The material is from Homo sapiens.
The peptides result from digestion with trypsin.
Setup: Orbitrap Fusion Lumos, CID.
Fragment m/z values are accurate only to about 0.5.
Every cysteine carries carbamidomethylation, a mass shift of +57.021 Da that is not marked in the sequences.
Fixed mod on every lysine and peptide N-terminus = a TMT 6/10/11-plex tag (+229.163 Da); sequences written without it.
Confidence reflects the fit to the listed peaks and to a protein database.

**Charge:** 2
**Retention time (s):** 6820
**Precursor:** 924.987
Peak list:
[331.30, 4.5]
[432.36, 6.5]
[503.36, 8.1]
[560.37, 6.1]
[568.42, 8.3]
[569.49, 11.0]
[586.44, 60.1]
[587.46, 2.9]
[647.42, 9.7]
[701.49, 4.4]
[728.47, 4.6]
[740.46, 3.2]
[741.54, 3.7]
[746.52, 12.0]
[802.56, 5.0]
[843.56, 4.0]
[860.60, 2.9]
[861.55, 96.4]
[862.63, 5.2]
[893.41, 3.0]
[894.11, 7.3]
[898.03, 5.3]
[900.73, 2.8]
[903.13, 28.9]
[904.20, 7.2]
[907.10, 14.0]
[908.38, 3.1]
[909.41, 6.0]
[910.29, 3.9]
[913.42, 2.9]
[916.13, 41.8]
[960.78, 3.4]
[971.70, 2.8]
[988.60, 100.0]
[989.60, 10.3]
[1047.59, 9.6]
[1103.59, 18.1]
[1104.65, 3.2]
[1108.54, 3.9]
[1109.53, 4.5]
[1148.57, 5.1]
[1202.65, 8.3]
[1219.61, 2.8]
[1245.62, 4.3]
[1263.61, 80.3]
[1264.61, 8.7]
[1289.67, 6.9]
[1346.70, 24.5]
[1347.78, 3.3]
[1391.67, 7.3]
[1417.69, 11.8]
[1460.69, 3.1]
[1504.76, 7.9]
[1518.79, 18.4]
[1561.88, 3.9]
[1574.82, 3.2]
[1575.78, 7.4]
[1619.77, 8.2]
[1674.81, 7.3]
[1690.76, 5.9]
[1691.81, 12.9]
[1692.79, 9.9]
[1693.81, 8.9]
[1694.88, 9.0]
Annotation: y5 = 586.44, y6 = 701.49, y7 = 802.56, y8 = 988.60, y9 = 1103.59, y10 = 1202.65, y11 = 1289.67, y12 = 1346.70, y13 = 1417.69, y14 = 1518.79, b1 = 331.30, b2 = 432.36, b3 = 503.36, b4 = 560.37, b5 = 647.42, b6 = 746.52, b7 = 861.55, b8 = 1047.59, b9 = 1148.57, b10 = 1263.61, b11 = 1391.67, b12 = 1504.76, b13 = 1561.88, b14 = 1674.81, y5-18 = 568.42, y5-17 = 569.49, b6-18 = 728.47, b7-18 = 843.56, b10-18 = 1245.62, prec-18^2 = 916.13, y5 isotope = 587.46, b7 isotope = 862.63, y8 isotope = 989.60, y9 isotope = 1104.65, b10 isotope = 1264.61, y12 isotope = 1347.78
Top hit: TTAGSVDWTDQLGLR, probability 99%
PTMs: only the fixed ones | Chemical formula: C77[13C]4H130N21[15N]O27 | Bonds covered: 14 of 14 | From protein: 182 kDa tankyrase-1-binding protein (TNKS1BP1, Q9C0C2) | Protein's organism: Homo sapiens | Neutral mass: 1847.959 Da | Residues the ladder does not order: none